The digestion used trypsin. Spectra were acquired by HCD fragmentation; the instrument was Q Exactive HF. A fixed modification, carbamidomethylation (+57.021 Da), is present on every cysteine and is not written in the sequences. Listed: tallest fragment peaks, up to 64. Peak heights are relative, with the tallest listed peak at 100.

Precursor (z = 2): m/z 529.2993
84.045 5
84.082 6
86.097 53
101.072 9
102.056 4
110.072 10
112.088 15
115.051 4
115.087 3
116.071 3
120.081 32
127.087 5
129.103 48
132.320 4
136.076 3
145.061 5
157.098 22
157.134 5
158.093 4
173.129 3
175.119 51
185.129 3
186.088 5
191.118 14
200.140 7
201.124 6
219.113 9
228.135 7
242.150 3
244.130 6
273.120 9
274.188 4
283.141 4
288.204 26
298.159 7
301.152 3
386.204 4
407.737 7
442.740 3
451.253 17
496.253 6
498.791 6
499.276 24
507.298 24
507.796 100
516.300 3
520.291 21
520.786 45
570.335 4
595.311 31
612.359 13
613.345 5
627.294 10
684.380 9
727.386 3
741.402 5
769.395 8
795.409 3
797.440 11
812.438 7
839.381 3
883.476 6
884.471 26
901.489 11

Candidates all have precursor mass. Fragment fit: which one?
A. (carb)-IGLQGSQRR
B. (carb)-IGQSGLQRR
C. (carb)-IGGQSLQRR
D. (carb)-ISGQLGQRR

Choice D, (carb)-ISGQLGQRR.

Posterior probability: 85%
Marked peaks:
- y_1 +R, 175.119
- y_4 +GQR, 516.300
- y_7²⁺ +GQL, 407.737
- y_8²⁺ +S, 451.253
- b_1 +(carb)-I, 157.098
- b_2 +S, 244.130
- b_3 +G, 301.152
- b_8, 883.476
- y_1-NH3, 158.093
- y_4-NH3, 499.276
- y_5-NH3, 612.359
- y_7-NH3, 797.440
- y_8-NH3, 884.471
- y_8-NH3²⁺, 442.740
- b_3-H2O, 283.141
- a_1, 129.103
- precursor-H2O²⁺, 520.291
- precursor-NH3²⁺, 520.786
- int(SG), 145.061
- int(GQ), 186.088
- int(QL), 242.150
- int(SGQ), 273.120
- int(SGQL), 386.204
- immonium Q-NH3, 84.045
- immonium L/I, 86.097
- immonium Q, 101.072
- immonium R-NH3, 112.088